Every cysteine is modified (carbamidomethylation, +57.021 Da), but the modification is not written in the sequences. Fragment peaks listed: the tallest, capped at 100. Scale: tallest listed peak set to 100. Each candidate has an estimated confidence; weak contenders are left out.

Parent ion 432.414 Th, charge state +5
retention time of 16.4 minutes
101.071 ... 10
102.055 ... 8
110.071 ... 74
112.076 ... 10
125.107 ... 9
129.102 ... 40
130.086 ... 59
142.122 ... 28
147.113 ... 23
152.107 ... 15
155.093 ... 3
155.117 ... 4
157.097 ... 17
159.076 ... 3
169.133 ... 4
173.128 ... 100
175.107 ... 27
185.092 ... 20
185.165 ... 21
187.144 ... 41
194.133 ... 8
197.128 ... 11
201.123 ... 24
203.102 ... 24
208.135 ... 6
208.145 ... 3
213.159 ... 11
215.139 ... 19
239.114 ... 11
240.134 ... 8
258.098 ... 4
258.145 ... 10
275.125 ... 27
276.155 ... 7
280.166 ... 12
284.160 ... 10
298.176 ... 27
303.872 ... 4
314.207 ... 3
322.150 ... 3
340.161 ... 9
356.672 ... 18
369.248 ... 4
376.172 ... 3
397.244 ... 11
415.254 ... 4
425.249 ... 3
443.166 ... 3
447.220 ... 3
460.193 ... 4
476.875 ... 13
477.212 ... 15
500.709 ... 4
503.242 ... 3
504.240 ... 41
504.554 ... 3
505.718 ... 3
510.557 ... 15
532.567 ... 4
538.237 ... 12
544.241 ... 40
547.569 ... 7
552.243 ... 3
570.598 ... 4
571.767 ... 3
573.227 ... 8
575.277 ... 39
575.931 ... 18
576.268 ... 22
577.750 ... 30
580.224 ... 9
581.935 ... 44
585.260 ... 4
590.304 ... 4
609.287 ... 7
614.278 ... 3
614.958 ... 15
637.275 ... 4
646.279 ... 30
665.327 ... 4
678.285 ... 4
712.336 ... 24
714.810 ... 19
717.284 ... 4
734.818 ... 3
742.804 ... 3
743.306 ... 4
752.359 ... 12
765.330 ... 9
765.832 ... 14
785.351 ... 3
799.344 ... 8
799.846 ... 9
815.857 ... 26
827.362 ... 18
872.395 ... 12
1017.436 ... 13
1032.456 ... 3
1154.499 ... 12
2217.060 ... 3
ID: LTTVLTTHHHW[+3.9949]DHAGGNEK (0.90)
PTMs: oxidation to kynurenine on W11
Monoisotopic mass: 2157.0352 Da
Intensity explained: 77%
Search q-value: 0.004
Species: Homo sapiens
Labelled peaks:
  102.055 immonium E
  110.071 immonium H
  129.102 y1-H2O
  130.086 y1-NH3
  147.113 y1
  173.128 internal TV-CO
  175.107 internal TT-CO
  185.092 internal TT-H2O
  185.165 internal VL-CO
  187.144 a2
  197.128 b2-H2O
  201.123 internal TV
  203.102 internal TT
  213.159 internal VL
  215.139 b2
  239.114 internal TH
  258.145 y2-H2O
  275.125 internal HH
  276.155 y2
  298.176 b3-H2O
  314.207 internal TVL
  322.150 internal TTH-H2O
  340.161 internal TTH
  356.672 y7++
  376.172 internal THH
  397.244 b4-H2O
  415.254 b4
  425.249 b8-H2O++
  443.166 internal HW[+3.9949]D
  447.220 y4
  476.875 y12+++
  477.212 y12+++ M+1
  500.709 y9-NH3++
  504.240 y5
  510.557 y13+++
  544.241 y14+++
  575.277 y6
  577.750 y10++
  580.224 internal HHW[+3.9949]D
  581.935 y15+++
  614.958 y16+++
  637.275 y11-H2O++
  646.279 y11++
  712.336 y7
  714.810 y12++
  765.330 y13++
  765.832 y13++ M+1
  815.857 y14++
  827.362 y8
  872.395 y15++
  1017.436 y9
  1154.499 y10

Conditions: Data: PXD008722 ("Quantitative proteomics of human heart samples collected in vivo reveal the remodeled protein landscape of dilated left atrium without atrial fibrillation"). organism=Homo sapiens. Experimental condition: material: right atrium biopsy; clinical group: mitral valve regurgitation; fraction: 9. Enzyme used for proteolysis: trypsin. Fragment spectra were generated by HCD and measured on Q Exactive.